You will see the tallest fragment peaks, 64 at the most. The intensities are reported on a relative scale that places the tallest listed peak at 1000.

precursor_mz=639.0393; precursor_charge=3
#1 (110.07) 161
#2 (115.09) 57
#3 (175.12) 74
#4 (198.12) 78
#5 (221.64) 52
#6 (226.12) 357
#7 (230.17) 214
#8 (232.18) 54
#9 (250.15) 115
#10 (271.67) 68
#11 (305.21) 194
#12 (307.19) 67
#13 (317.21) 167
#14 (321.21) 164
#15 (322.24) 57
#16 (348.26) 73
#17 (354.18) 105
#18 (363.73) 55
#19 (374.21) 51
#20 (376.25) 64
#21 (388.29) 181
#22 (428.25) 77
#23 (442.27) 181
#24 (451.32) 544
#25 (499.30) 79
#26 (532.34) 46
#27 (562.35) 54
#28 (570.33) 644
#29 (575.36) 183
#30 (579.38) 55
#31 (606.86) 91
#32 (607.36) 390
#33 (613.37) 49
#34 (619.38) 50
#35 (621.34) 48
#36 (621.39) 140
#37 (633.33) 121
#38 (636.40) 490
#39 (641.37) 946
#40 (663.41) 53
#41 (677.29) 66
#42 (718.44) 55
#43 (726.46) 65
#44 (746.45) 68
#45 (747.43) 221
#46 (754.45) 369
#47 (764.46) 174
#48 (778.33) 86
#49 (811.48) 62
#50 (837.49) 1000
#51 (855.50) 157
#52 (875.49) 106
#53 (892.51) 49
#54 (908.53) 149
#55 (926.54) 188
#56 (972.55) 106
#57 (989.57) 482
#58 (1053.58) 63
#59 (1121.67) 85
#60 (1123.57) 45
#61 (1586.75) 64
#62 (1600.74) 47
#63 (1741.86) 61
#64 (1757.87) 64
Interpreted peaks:
  837.49 b6-H2O
  641.37 b4
  570.33 b3
  451.32 y1
  636.40 y3
  989.57 y6
  754.45 b5
  226.12 internal PQ
  747.43 y4-NH3
  305.21 whole tag
  926.54 b7
  442.27 b1
  764.46 y4
  110.07 imm(H)
  855.50 b6
  908.53 b7-H2O
  250.15 b2^2
  972.55 y6-NH3
  875.49 y5-NH3
  354.18 internal PQQ
  499.30 b2
  198.12 internal PQ-CO
  428.25 b6^2
  746.45 y4-H2O
  726.46 a5
  579.38 y2
  562.35 y2-NH3
  221.64 b1^2
  619.38 y3-NH3
  613.37 a4
First choice: (tmtpro)-HGAALTAPQQGQK(tmtpro)
Confidence: high
Formula: C71[13C]14H141N21[15N]4O24; Calculated mass: 1914.0932 Da; Intensity explained: 70%; Cleavages seen: 11 of 12; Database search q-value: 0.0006; Protein match: GDH/6PGL endoplasmic bifunctional protein (H6pd, Q8CFX1); Location: 60-72; Species: Mus musculus; Measured neutral mass: 1914.096 Da; Termini: one end was not made by the enzyme

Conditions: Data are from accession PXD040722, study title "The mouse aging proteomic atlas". This sample is of Mus musculus origin. Conditions of this sample: strain: C57BL/6J; genotype: wild type; mixed in run: ages 6, 15, 24 and 30 months. Cleavage enzyme: trypsin. Data were collected on Orbitrap Fusion Lumos.